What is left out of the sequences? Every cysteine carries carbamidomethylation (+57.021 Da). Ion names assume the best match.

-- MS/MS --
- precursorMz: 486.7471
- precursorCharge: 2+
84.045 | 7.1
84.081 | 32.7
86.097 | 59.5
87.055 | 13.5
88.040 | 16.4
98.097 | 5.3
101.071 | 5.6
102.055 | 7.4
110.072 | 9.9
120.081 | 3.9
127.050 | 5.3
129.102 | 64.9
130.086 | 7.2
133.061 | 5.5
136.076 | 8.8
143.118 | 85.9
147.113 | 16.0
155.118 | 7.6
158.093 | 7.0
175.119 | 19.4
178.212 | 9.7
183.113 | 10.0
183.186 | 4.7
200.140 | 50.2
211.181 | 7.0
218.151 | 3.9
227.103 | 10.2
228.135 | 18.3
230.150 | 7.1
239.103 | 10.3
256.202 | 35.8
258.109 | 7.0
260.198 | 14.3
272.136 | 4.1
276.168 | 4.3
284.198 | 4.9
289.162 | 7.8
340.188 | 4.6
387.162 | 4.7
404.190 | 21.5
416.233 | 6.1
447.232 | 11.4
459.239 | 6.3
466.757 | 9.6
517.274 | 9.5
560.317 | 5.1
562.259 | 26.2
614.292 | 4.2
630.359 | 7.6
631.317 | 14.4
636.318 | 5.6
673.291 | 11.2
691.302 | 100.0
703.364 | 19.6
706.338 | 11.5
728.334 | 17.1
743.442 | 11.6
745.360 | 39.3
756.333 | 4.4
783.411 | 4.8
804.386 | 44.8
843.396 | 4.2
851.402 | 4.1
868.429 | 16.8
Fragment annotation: 133.06 = y1, 289.16 = y2, 404.19 = y3, 517.27 = y4, 631.32 = y5, 745.36 = y6, 228.14 = b2, 272.14 = y2-NH3, 387.16 = y3-NH3, 614.29 = y5-NH3, 728.33 = y6-NH3, 87.06 = a1, 200.14 = a2, 86.10 = immonium L/I
Likeliest peptide: NLNNIN[Deamidated]RN (prob. 95%)
Modifications: deamidation on N6
Molecular formula: C38H65N15O15
Calculated mass: 971.4785 Da
Share of listed intensity explained: 26%
Measured neutral mass: 971.480 Da
Stretches of unproven order: N1-L2

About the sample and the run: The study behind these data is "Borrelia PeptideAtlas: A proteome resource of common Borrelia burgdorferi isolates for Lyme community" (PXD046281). Biological source: Borreliella burgdorferi.